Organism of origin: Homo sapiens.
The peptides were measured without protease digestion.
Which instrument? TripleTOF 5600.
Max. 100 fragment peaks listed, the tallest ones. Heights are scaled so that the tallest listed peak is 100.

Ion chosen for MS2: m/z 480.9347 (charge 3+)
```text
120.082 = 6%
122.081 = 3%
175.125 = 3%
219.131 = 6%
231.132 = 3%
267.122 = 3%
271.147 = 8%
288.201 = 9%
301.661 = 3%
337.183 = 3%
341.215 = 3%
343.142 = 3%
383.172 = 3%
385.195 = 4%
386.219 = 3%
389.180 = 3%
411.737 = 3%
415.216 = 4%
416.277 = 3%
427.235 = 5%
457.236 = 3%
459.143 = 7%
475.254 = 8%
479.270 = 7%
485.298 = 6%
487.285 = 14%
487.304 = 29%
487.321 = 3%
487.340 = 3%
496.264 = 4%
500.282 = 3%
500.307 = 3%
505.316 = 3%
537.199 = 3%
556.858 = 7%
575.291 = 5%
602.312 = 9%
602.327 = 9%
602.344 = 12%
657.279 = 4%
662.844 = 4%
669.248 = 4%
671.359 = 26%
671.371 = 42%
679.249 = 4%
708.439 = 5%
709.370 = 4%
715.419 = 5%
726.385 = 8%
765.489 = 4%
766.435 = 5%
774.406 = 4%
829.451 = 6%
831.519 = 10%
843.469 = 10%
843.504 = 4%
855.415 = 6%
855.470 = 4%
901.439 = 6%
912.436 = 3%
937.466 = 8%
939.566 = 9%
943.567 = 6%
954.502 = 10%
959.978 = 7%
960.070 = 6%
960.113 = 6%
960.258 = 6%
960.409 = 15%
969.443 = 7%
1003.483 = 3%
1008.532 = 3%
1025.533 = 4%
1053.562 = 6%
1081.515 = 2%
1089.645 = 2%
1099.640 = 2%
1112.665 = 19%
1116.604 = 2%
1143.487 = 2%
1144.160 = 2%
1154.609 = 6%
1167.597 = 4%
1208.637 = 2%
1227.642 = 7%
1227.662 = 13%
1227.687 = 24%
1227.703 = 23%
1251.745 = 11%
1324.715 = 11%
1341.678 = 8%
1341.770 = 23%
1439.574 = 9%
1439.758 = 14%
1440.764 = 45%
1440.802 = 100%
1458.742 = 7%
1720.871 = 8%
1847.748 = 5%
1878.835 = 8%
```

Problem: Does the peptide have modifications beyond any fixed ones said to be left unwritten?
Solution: No modifications to list.

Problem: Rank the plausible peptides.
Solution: VNDLRGALDAQLR, secure

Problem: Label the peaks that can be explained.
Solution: 175.125 y1; 288.201 y2; 301.661 y5^2; 411.737 b8-NH3^2; 416.277 y3; 475.254 precursor-NH3^3; 487.304 y4; 500.282 y9^2; 602.327 y5; 662.844 y12-NH3^2; 671.371 y12^2; 709.370 b7-NH3; 715.419 y6; 726.385 b7; 843.469 y8; 937.466 b9-NH3; 954.502 b9; 1008.532 b10-NH3; 1025.533 b10; 1112.665 y10; 1227.687 y11; 1324.715 y12-NH3; 1341.678 y12; 1440.802 precursor

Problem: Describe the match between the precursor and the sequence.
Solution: The theoretical value, m/z 480.9354, yields a relative error of -1.5 ppm.

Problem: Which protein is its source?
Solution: Solute carrier family 38 member 10 (SLC38A10, Q9HBR0), residues 1082 to 1094.